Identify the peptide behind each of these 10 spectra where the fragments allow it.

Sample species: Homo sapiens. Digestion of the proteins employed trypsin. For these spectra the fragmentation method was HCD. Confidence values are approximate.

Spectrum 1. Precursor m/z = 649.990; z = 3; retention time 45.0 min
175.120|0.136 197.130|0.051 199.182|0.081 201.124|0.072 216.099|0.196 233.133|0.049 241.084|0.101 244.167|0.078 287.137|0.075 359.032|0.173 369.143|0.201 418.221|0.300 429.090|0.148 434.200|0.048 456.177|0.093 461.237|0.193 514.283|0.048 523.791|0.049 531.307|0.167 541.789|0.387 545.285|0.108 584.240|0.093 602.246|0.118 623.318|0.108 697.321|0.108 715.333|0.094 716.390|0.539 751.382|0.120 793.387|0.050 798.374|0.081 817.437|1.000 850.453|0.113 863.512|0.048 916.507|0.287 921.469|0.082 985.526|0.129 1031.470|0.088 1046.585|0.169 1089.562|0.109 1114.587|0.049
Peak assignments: 175.12 = y1 +R, 418.22 = y3 +GW, 531.31 = y4 +I, 716.39 = y6 +GQ, 817.44 = y7 +T, 916.51 = y8 +V, 602.25 = b5, 715.33 = b6 +I, 1031.47 = b9 +TSQ, 514.28 = y4-NH3, 241.08 = b2-H2O, 369.14 = b3-H2O, 456.18 = b4-H2O, 584.24 = b5-H2O, 697.32 = b6-H2O, 798.37 = b7-H2O, 201.12 = internal VT, 216.10 = internal QS, 287.14 = internal TGQ
Match: EEQSQITSQVTGQIGWR selected as M+1
Confidence: moderate
Other candidates: EEQSQITSQ(+0.98)VTGQIGWR (very weak)
The extra dalton could be deamidation or an isotope peak.

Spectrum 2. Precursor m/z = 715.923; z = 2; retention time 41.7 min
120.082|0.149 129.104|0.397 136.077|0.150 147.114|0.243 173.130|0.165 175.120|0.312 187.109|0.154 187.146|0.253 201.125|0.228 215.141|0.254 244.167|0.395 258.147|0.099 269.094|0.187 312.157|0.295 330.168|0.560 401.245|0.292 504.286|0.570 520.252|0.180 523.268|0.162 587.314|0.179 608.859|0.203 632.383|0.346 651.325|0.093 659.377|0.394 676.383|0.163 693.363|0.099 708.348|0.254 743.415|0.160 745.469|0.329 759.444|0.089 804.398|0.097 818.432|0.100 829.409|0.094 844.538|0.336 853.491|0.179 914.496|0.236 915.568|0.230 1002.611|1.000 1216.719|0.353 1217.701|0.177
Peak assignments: 147.11 = y1 +K, 244.17 = y2 +P, 504.29 = y4 +PY, 632.38 = y5 +K, 745.47 = y6 +I, 844.54 = y7 +V, 915.57 = y8 +A, 1002.61 = y9 +S, 1216.72 = y11 +N(+0.98)V, 608.86 = y11(2+), 659.38 = y12(2+) +T, 215.14 = b2 +IT, 330.17 = b3 +N(+0.98), 587.31 = b6 +VSA, 129.10 = y1-H2O, 312.16 = b3-H2O, 187.15 = a2, 187.11 = internal VS, 258.15 = internal VSA, 136.08 = imm(Y)
Match: ITN(+0.98)VSAVIKPYPK
Confidence: very strong

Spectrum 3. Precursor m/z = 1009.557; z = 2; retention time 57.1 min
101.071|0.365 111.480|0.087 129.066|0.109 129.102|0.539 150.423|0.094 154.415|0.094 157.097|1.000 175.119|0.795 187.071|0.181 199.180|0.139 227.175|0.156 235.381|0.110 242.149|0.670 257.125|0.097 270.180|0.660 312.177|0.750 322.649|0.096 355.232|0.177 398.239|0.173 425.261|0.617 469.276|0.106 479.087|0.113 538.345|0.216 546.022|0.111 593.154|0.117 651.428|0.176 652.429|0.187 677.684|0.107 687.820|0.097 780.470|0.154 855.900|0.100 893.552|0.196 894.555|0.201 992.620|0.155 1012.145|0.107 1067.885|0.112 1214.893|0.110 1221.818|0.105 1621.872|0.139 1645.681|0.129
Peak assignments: 175.12 = y1 +R, 312.18 = y2 +H, 425.26 = y3 +I, 538.35 = y4 +L, 651.43 = y5 +L, 780.47 = y6 +E, 893.55 = y7 +L, 992.62 = y8 +V, 157.10 = b1 +(+43.01)-L, 270.18 = b2 +L, 398.24 = b3 +Q, 469.28 = b4 +A, 129.10 = a1, 129.07 = internal AG, 187.07 = internal GE, 199.18 = internal LL-CO, 227.18 = internal LL, 242.15 = internal LQ, 257.13 = internal QAG, 101.07 = imm(Q), 894.56 = y7 isotope
Match: (+43.01)-LLQAGEENQVLELLIHR
Confidence: very strong

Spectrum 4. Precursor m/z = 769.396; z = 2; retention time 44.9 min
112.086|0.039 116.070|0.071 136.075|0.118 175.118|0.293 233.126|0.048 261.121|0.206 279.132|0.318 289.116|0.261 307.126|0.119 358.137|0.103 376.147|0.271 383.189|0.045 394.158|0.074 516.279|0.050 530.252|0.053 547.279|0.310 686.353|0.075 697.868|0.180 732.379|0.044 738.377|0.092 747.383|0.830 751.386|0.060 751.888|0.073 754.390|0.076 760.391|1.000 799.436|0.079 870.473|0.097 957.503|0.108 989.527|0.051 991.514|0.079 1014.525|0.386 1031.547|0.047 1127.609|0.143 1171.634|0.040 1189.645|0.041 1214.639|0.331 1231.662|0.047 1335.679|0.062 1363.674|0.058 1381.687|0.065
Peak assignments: 175.12 = y1 +R, 547.28 = y5, 1031.55 = y10, 516.28 = y10(2+), 1231.66 = y12 +SL, 697.87 = y13(2+) +Y, 307.13 = b2 +(+42.01)-TY, 394.16 = b3 +S, 991.51 = b9, 1363.67 = b13, 530.25 = y5-NH3, 686.35 = y6-NH3, 799.44 = y7-NH3, 870.47 = y8-NH3, 957.50 = y9-NH3, 1014.53 = y10-NH3, 1127.61 = y11-NH3, 1214.64 = y12-NH3, 289.12 = b2-H2O, 376.15 = b3-H2O, 116.07 = a1, 279.13 = a2, 1335.68 = a13, 760.39 = prec-H2O(2+), 112.09 = imm(R-NH3), 136.08 = imm(Y)
Match: (+42.01)-TYSLGSALRPSTSR
Confidence: strong

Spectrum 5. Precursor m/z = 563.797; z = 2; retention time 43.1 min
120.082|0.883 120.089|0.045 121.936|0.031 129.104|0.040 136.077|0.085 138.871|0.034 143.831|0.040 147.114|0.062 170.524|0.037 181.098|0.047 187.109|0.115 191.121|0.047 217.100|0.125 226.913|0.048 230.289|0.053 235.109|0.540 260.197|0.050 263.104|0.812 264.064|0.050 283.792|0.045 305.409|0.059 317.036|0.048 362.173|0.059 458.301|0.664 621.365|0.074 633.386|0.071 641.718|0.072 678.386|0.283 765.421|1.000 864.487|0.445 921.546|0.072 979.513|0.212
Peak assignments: 147.11 = y1 +K, 260.20 = y2 +I, 458.30 = y4 +PT, 621.37 = y5 +Y, 678.39 = y6 +G, 765.42 = y7 +S, 864.49 = y8 +V, 979.51 = y9 +D, 263.10 = b2 +FD, 362.17 = b3 +V, 129.10 = y1-H2O, 235.11 = a2, 187.11 = internal VS, 120.08 = imm(F), 136.08 = imm(Y)
Match: FDVSGYPTIK
Confidence: strong

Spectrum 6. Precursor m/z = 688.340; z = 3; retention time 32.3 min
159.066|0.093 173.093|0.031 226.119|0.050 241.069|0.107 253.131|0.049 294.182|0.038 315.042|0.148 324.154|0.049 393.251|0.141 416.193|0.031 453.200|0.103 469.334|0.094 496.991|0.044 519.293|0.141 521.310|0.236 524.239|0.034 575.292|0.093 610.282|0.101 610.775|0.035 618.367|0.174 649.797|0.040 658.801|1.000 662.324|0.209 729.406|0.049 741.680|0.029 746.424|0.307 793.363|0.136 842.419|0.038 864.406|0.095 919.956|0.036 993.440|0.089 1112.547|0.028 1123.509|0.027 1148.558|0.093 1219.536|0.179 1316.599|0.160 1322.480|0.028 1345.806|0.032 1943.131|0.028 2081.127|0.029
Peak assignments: 575.29 = y5, 662.32 = y6 +S, 793.36 = y7 +M, 864.41 = y8 +A, 993.44 = y9 +E, 1219.54 = y11 +PE, 610.28 = y11(2+), 1316.60 = y12 +P, 658.80 = y12(2+), 226.12 = b2 +PQ, 519.29 = b5 +PPV, 618.37 = b6 +V, 746.42 = b7 +Q, 649.80 = y12-H2O(2+), 729.41 = b7-NH3, 294.18 = internal PPV, 324.15 = internal PPE, 393.25 = internal PPVV, 453.20 = internal PPEE, 521.31 = internal PPVVQ, 524.24 = internal PPEEA
Match: PQPPVVQPPEEAMSGQQSR selected as M+1
Confidence: strong

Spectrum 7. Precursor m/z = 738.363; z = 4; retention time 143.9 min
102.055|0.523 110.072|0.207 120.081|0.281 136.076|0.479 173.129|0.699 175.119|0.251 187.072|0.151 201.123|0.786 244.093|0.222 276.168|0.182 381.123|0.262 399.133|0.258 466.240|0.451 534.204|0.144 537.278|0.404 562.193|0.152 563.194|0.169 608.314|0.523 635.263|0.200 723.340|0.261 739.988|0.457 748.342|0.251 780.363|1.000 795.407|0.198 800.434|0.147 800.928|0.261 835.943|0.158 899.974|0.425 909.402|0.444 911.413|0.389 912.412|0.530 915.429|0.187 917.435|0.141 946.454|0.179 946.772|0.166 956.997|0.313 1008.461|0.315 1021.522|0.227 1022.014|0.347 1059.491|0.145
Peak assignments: 175.12 = y1 +R, 466.24 = y3 +YQ, 537.28 = y4 +A, 608.31 = y5 +A, 723.34 = y6 +D, 780.36 = y7 +G, 909.40 = y8 +E, 917.44 = y26(3+), 946.45 = y27(3+) +S, 201.12 = b2 +LS, 795.41 = b8, 800.43 = b16(2+), 835.94 = b17(2+) +A, 899.97 = b18(2+) +Q, 957.00 = b19(2+) +N, 1021.52 = b20(2+) +E, 173.13 = a2, 187.07 = internal EG, 244.09 = internal NE, 102.06 = imm(E), 110.07 = imm(H), 136.08 = imm(Y)
Match: LSGTEAHVLGLVN(+0.98)HAVAQNEEGDAAYQR
Confidence: very strong

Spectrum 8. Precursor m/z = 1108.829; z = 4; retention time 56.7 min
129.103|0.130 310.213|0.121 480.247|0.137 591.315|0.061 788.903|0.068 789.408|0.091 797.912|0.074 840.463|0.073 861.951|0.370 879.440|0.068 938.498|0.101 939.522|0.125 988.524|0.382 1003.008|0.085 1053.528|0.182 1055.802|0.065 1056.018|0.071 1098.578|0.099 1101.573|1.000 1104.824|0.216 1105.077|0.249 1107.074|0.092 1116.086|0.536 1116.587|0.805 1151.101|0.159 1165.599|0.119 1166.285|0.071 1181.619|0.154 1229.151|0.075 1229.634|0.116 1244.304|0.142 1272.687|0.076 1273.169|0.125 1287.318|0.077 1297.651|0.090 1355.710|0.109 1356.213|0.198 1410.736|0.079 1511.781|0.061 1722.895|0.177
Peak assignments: 938.50 = y7, 1053.53 = y8 +D, 1181.62 = y9 +K, 591.32 = y9(2+), 1722.90 = y14, 861.95 = y14(2+), 988.52 = y17(2+) +PGV, 1101.57 = y19(2+) +PE, 1151.10 = y20(2+) +V, 840.46 = b7, 939.52 = b8 +V, 1297.65 = b11 +DQD, 1410.74 = b12 +L, 1511.78 = b13 +T, 1116.09 = b19(2+), 1229.15 = b21(2+) +PE, 1355.71 = b24(2+) +PGV, 1165.60 = b31(3+), 310.21 = b3-H2O, 797.91 = b14-H2O(2+), 879.44 = b15-H2O(2+), 1107.07 = b19-H2O(2+), 480.25 = internal PEPGV, 1116.59 = b19(2+) isotope, 1356.21 = b24(2+) isotope
Match: LTLVFEHVDQDLTTYLDKVPEPGVPTETIKDMMFQLLR
Confidence: strong

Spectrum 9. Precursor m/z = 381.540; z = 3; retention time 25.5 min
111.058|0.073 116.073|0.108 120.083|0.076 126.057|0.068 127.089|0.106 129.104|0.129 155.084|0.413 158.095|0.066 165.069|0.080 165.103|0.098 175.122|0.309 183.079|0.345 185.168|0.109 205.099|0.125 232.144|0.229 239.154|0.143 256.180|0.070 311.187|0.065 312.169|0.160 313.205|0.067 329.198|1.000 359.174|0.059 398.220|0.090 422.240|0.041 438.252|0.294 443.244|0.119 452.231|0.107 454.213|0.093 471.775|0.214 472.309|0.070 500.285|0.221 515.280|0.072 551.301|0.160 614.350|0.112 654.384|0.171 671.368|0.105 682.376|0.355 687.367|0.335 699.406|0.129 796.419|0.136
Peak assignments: 175.12 = y1 +R, 232.14 = y2 +G, 329.20 = y3 +P, 165.10 = y3(2+), 443.24 = y4 +N, 687.37 = y6 +PF, 422.24 = y7(2+) +R, 471.78 = y8(2+) +V, 500.29 = y9(2+) +G, 158.10 = y1-NH3, 311.19 = y3-H2O, 312.17 = y3-NH3, 183.08 = b2-H2O, 438.25 = b4-H2O, 682.38 = b6-H2O, 796.42 = b7-H2O, 116.07 = a1, 127.09 = internal PG-CO, 155.08 = internal PG, 256.18 = internal VR, 313.21 = internal GVR, 359.17 = internal PFN, 515.28 = internal RPFN, 120.08 = imm(F)
Match: (+42.01)-TGVRPFNPGR
Confidence: strong

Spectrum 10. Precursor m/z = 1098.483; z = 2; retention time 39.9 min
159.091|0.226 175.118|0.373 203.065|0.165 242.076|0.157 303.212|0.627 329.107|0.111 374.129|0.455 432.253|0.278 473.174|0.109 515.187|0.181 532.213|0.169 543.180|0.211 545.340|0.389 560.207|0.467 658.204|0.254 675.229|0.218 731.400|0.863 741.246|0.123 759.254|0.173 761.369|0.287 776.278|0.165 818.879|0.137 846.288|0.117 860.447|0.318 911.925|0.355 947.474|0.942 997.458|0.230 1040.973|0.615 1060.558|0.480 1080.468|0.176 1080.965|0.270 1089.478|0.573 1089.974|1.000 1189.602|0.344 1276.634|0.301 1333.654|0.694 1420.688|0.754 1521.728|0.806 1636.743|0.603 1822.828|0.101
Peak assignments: 175.12 = y1 +R, 303.21 = y2 +K, 432.25 = y3 +E, 545.34 = y4 +L, 731.40 = y6 +GE, 860.45 = y7 +E, 947.47 = y8 +S, 1060.56 = y9 +L, 1189.60 = y10 +E, 1276.63 = y11 +S, 1333.65 = y12 +G, 1420.69 = y13 +S, 1521.73 = y14 +T, 761.37 = y14(2+), 1636.74 = y15 +D, 818.88 = y15(2+), 1822.83 = y16 +W, 911.93 = y16(2+), 997.46 = y18(2+) +GN, 1040.97 = y19(2+) +S, 203.07 = b2 +DS, 374.13 = b4 +GN, 560.21 = b5 +W, 675.23 = b6 +D, 776.28 = b7 +T, 242.08 = b3-H2O, 543.18 = b5-NH3, 658.20 = b6-NH3, 759.25 = b7-NH3, 846.29 = b8-NH3, 532.21 = a5, 1089.48 = prec-H2O(2+), 1089.97 = prec-NH3(2+), 473.17 = internal GNWD, 159.09 = imm(W)
Match: DSGNWDTSGSELSEGELEKR
Confidence: very strong